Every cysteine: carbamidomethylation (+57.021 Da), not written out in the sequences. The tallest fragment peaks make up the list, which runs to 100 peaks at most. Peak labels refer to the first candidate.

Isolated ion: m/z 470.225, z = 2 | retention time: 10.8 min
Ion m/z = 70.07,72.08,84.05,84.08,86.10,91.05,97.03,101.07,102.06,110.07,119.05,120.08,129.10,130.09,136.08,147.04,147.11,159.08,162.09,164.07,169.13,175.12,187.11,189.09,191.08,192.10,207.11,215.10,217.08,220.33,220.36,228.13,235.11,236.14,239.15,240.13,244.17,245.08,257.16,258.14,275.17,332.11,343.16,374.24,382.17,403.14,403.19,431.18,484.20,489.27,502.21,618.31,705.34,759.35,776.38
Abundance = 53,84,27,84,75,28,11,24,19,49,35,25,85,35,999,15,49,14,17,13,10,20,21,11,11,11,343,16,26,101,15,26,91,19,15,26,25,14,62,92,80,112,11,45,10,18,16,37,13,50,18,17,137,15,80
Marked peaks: 147.11: y1 +K, 275.17: y2 +Q, 374.24: y3 +V, 489.27: y4 +D, 618.31: y5 +E, 705.34: y6 +S, 776.38: y7 +A, 235.11: b2 +YA, 129.10: y1-H2O, 130.09: y1-NH3, 257.16: y2-H2O, 258.14: y2-NH3, 759.35: y7-NH3, 207.11: a2, 159.08: int AS, 187.11: int DV-CO, 189.09: int SE-CO, 215.10: int DV, 217.08: int SE, 228.13: int VQ, 245.08: int ED, 332.11: int SED, 343.16: int DVQ, 431.18: int SEDV, 72.08: imm(V), 84.05: imm(E-H2O), 84.08: imm(K-NH3), 101.07: imm(Q), 102.06: imm(E), 136.08: imm(Y)
Best candidate: YASEDVQK 99%
Modified residues: none; Molecular formula: C40H62N10O16; Share of listed intensity explained: 81%; Cleavages seen: 7 of 7; Organism: Plasmodium falciparum; Precursor neutral mass: 938.435 Da

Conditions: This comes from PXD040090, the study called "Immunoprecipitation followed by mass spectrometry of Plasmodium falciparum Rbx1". The sample was sourced from Plasmodium falciparum 3D7. The peptides result from digestion with trypsin. Recorded with HCD fragmentation (instrument: Q Exactive HF).